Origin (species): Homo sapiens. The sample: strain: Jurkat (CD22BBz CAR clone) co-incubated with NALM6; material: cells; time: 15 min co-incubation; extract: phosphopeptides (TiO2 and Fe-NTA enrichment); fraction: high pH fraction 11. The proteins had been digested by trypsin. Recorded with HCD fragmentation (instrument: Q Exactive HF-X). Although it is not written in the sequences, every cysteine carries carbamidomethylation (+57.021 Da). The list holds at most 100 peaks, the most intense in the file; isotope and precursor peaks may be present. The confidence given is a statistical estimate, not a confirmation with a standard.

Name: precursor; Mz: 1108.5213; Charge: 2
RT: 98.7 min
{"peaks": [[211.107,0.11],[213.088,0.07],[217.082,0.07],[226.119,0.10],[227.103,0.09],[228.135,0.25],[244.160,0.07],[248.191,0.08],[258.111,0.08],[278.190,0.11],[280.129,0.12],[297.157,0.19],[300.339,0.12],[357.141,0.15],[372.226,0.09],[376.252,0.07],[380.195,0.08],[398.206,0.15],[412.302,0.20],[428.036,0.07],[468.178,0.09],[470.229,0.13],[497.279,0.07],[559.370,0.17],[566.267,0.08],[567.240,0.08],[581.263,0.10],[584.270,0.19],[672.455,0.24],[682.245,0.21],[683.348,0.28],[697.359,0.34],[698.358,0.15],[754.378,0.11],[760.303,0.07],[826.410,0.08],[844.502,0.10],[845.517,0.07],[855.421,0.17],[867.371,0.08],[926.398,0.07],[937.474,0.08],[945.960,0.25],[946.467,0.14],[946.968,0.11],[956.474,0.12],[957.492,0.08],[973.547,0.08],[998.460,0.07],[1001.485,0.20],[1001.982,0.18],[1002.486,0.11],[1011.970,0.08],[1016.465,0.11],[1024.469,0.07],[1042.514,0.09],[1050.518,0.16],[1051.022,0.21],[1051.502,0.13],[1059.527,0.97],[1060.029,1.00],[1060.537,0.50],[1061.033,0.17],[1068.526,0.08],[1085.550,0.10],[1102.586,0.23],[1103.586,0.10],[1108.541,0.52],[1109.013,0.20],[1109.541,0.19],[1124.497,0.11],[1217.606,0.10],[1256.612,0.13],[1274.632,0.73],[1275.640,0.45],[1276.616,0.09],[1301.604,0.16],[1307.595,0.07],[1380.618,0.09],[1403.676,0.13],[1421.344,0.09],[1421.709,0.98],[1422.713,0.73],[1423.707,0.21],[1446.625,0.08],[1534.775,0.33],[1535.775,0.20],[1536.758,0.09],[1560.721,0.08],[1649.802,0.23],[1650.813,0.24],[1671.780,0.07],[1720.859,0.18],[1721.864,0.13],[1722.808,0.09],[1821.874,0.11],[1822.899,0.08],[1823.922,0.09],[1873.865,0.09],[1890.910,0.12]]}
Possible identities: {"VQS(ph)TADIFGDEEGDLFK(+4)EK(+4)": "90%", "VQST(ph)ADIFGDEEGDLFK(+4)EK(+4)": "5%"}
The doubt is over which residue is modified.
Molecular formula: C93H135[2H]8N22O38P; Monoisotopic mass: 2215.0173 Da; Precursor mass error: +4.8 ppm; Explained intensity: 63%; Bonds covered: 14 of 18; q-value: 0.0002; Residues the ladder does not order: V1-Q2, G13-D14, K17-K19
Fragment annotation for the leading candidate: prec-H3PO4++ isotope = 1060.029; y12 = 1421.709; prec-H3PO4++ = 1059.527; y12 isotope = 1422.713; y11 = 1274.632; prec-H3PO4++ 2nd isotope = 1060.537; y11 isotope = 1275.640; b7-H3PO4 = 697.359; y13 = 1534.775; b2 = 228.135; y17-H3PO4++ = 945.960; y5 = 672.455; y14 isotope = 1650.813; y14 = 1649.802; y9 = 1102.586; b6 = 682.245; y12 2nd isotope = 1423.707; y13 isotope = 1535.775; y3 = 412.302; b6-H3PO4 = 584.270; b3-H3PO4 = 297.157; y15 = 1720.859; prec-H3PO4++ 3rd isotope = 1061.033; y4 = 559.370; b4-H3PO4 = 398.206; b7-H3PO4 isotope = 698.358; y17-H3PO4++ isotope = 946.467; y15 isotope = 1721.864; y11-H2O = 1256.612; y12-H2O = 1403.676; y17-H3PO4 = 1890.910; y17-H3PO4++ 2nd isotope = 946.968; y16 = 1821.874; b2-NH3 = 211.107; b10-H3PO4 = 1016.465; y9-NH3 = 1085.550; y10 = 1217.606; y7 = 844.502; y9 isotope = 1103.586; y8 = 973.547; b14-H3PO4 = 1446.625